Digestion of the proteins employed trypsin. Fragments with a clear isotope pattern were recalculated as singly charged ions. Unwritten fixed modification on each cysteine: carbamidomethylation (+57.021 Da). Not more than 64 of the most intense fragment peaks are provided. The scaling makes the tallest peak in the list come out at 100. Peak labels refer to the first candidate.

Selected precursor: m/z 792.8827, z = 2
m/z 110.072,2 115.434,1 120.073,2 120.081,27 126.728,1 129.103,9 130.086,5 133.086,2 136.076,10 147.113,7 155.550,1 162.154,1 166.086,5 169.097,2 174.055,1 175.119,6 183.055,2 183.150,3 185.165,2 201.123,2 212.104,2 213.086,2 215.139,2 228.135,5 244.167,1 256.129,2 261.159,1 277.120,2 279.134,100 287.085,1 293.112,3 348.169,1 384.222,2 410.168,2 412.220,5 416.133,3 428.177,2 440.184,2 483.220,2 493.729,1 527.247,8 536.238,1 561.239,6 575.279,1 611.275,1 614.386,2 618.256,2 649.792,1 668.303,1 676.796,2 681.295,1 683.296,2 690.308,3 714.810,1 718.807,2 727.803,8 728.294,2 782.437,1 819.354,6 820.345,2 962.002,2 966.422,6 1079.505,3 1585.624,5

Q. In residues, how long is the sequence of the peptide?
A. 14 residues.

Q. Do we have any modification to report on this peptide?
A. No, none to report.

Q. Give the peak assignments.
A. 279.134: y2 | 120.081: imm(F) | 136.076: imm(Y) | 527.247: b6 | 819.354: b8 | 966.422: b9 | 228.135: int LN | 412.220: int PASGV | 293.112: int YE | 1079.505: b10 | 690.308: b7 | 428.177: b5 | 169.097: int PA | 410.168: b5-H2O | 213.086: b2 | 440.184: int YEF | 277.120: int EF | 256.129: a3 | 575.279: int PASGVY | 261.159: int FL

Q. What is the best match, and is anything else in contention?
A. DPASGVYEFLNIPY, firm